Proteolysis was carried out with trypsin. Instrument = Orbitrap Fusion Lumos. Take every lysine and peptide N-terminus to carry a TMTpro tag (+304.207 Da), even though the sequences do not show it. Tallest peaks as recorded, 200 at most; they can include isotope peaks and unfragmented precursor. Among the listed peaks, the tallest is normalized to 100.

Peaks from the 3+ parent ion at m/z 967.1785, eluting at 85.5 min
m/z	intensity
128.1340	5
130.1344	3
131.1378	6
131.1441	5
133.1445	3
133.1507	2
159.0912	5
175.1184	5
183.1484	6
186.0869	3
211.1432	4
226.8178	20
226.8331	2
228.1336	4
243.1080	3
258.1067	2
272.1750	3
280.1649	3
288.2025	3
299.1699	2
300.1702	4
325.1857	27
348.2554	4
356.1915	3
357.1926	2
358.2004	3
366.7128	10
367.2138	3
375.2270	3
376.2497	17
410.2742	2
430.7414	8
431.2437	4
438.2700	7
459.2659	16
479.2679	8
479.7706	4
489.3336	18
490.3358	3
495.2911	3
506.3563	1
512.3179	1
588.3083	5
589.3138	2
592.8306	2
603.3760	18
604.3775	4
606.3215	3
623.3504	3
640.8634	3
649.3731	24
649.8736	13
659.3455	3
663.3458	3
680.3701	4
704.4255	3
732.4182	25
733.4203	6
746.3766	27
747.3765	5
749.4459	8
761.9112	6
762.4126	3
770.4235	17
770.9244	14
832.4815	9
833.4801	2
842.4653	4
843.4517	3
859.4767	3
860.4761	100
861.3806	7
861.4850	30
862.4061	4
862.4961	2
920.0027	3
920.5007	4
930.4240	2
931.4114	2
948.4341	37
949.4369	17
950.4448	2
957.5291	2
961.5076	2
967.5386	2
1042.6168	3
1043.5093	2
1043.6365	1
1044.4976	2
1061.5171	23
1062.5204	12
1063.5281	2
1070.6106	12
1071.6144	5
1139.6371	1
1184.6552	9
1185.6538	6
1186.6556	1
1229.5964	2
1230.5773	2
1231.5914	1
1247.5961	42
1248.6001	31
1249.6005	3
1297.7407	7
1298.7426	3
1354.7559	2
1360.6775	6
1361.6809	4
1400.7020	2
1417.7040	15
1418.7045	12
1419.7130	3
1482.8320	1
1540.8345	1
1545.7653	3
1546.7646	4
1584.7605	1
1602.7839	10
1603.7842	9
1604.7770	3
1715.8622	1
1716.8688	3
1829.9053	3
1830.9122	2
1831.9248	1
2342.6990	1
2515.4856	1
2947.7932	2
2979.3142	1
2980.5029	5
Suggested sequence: AINEQPLNLGQGIWLSDSAEGNLR, confident
Modified residues: only the fixed ones
Molecular formula: C120[13C]7H204N34[15N]2O41
Calculated mass: 2898.5160 Da
Precursor mass error: -0.8 ppm
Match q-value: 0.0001
Observed mass: 2898.514 Da
Peak identities: y1 at 175.1184, y2 at 288.2025, y4 at 459.2659, y5 at 588.3083, y6 at 659.3455, y7 at 746.3766, y9 at 948.4341, y10 at 1061.5171, y11 at 1247.5961, y12 at 1360.6775, y13 at 1417.7040, y14 at 1545.7653, y15 at 1602.7839, y16 at 1715.8622, y17 at 1829.9053, b1 at 376.2497, b2 at 489.3336, b3 at 603.3760, b4 at 732.4182, b5 at 860.4761, b6 at 957.5291, b7 at 1070.6106, b8 at 1184.6552, b9 at 1297.7407, b10 at 1354.7559, y9-H2O at 930.4240, y9-NH3 at 931.4114, y10-H2O at 1043.5093, y10-NH3 at 1044.4976, y11-H2O at 1229.5964, y11-NH3 at 1230.5773, y15-H2O at 1584.7605, b5-H2O at 842.4653, b5-NH3 at 843.4517, a1 at 348.2554, a4 at 704.4255, a5 at 832.4815, a7 at 1042.6168, precursor-NH3 3+ at 961.5076, internal-PL-CO at 183.1484, internal-GQ at 186.0869, internal-PL at 211.1432, internal-IN at 228.1336, internal-GQG at 243.1080, internal-EQ at 258.1067, internal-IW-CO at 272.1750, internal-LGQ at 299.1699, internal-IW at 300.1702, internal-PLN at 325.1857, internal-LGQG at 356.1915, internal-GIW at 357.1926, internal-PLNL at 438.2700, internal-PLNLG at 495.2911, internal-PLNLGQ at 623.3504, immonium W at 159.0912, reporter ion at 128.1340, reporter ion at 130.1344, reporter ion at 131.1378, reporter ion at 131.1441, reporter ion at 133.1445, reporter ion at 133.1507, b2 iso1 at 490.3358, y5 iso1 at 589.3138, b3 iso1 at 604.3775, b4 iso1 at 733.4203, y7 iso1 at 747.3765, a5 iso1 at 833.4801, b5 iso1 at 861.4850, b5 iso2 at 862.4961, y9 iso1 at 949.4369, y9 iso2 at 950.4448, y10 iso1 at 1062.5204, y10 iso2 at 1063.5281, b7 iso1 at 1071.6144, b8 iso1 at 1185.6538, b8 iso2 at 1186.6556, y11-NH3 iso1 at 1231.5914, y11 iso1 at 1248.6001, y11 iso2 at 1249.6005, b9 iso1 at 1298.7426, y12 iso1 at 1361.6809, y13 iso1 at 1418.7045, y13 iso2 at 1419.7130, y14 iso1 at 1546.7646, y15 iso1 at 1603.7842, y15 iso2 at 1604.7770, y17 iso1 at 1830.9122, y17 iso2 at 1831.9248